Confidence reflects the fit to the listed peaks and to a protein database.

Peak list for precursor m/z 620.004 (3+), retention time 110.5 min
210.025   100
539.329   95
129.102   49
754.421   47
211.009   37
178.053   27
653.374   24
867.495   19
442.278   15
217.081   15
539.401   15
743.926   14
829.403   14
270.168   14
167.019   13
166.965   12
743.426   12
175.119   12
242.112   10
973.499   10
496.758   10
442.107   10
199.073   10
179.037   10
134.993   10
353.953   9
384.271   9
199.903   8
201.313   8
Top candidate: DEKTFEKLITNPGPLR
Chance of being right: 90%
Mods: none
Formula: C83H136N22O26
Cleavages seen: 6 of 15
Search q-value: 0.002
Protein's organism: Trypanosoma cruzi
Fragment matches:
175.119,y1
442.278,y4
539.329,y5
270.168,y5^2+
653.374,y6
754.421,y7
743.426,y13^2+
973.499,b8-H2O
217.081,a2
743.926,y13^2+ 13C

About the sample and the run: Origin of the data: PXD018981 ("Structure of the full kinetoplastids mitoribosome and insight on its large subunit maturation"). Species in the dataset: Leishmania tarentolae and Trypanosoma cruzi cruzi. Protein digestion was performed with trypsin. The mass spectrometer was Q Exactive.